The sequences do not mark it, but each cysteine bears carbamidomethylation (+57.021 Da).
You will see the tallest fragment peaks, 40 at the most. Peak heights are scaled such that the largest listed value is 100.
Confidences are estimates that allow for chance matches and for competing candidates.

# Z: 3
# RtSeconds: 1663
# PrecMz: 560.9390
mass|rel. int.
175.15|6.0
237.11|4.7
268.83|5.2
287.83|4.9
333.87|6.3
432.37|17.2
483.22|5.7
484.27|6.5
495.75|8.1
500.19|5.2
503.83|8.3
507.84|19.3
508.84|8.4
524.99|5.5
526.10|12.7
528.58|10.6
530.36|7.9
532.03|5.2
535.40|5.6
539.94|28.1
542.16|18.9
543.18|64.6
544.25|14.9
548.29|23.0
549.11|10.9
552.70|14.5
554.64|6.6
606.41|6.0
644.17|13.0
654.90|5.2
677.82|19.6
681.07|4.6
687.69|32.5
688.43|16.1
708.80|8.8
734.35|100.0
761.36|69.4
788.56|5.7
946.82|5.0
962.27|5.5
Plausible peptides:
1. NVLEYDEVMREQR, 90%
Elemental formula: C70H113N21O25S; Theoretical neutral mass: 1679.7937 Da; Precursor error: +0.9 ppm; Intensity explained: 25%; Backbone bonds with an ion: 4 of 12; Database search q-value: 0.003; Taxon: Trichococcus patagoniensis; Stretches of unproven order: N1-L3, E4-Y5, D6-V8, M9-Q12
Matched peaks: 175.15 y1 +R, 532.03 y8^2, 677.82 y10^2 +EY, 962.27 b8, 432.37 b7^2 or y3, 734.35 b6 or y11^2

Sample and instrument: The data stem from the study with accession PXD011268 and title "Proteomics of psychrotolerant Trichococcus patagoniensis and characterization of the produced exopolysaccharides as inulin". The sample material stems from Trichococcus patagoniensis. Experimental condition: strain: DSM 18806T; material: cells; treatment: growth at 30 °C; extract: French press lysate, in-gel tryptic digest; fraction: gel slice a. Protease: trypsin. The spectra come from LTQ Orbitrap, and fragmentation was by CID. Fragment m/z values are accurate only to about 0.5.